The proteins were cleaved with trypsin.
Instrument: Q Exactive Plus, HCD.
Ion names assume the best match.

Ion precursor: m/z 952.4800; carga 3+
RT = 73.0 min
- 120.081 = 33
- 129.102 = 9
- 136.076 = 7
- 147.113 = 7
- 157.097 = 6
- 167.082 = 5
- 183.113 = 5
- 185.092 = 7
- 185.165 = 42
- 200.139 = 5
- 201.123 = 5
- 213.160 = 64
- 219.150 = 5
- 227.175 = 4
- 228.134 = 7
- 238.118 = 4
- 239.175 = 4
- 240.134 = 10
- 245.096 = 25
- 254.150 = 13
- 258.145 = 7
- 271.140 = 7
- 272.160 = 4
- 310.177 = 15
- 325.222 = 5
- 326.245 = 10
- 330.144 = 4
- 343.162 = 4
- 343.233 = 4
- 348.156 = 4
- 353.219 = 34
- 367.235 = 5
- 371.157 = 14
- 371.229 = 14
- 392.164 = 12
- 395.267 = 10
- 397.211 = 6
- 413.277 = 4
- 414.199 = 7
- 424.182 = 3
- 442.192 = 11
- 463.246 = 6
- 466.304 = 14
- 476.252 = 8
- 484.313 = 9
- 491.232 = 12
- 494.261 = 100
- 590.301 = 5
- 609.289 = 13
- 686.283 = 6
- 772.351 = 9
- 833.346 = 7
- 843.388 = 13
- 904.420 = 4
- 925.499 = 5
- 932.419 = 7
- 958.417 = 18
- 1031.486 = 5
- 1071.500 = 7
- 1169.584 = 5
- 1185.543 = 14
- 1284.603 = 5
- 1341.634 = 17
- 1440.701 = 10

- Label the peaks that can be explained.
  y1 (147.113), y2 (310.177), y3 (397.211), y4 (494.261), y5 (609.289), y6 (772.351), y7 (843.388), y8 (958.417), y9 (1071.500), y10 (1185.543), y11 (1284.603), y12 (1341.634), y13 (1440.701), b2 (213.160), b3 (326.245), b4 (413.277), b5 (484.313), b10 (925.499), b12 (1169.584), y1-H2O (129.102), y4-H2O (476.252), b4-H2O (395.267), b5-H2O (466.304), a2 (185.165), internal VG (157.097), internal PS-H2O (167.082), internal IS-H2O (183.113), internal PS (185.092), internal NL-CO (200.139), internal IS (201.123), internal II (227.175), internal NL (228.134), internal PM(ox) (245.096), internal ISA-H2O (254.150), internal GVN (271.140), internal ISA (272.160), internal PSY-H2O (330.144), internal NLD (343.162), internal PSY (348.156), internal PSAD (371.157), internal PM(ox)F (392.164), internal NLDA (414.199), internal PSADA (442.192), internal PM(ox)FV (491.232), internal PM(ox)FVV (590.301), immonium F (120.081), immonium Y (136.076)

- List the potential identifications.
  {"VIISAPSADAPM(ox)FVVGVNLDAYDPSYK": "98%"}

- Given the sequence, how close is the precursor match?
  Theoretical m/z = 952.4772, thus error = +2.9 ppm.

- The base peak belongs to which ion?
  m/z 494.261 is due to y4, that is, the last 4 residues (PSYK), charge 1+.

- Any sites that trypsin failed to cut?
  None were missed.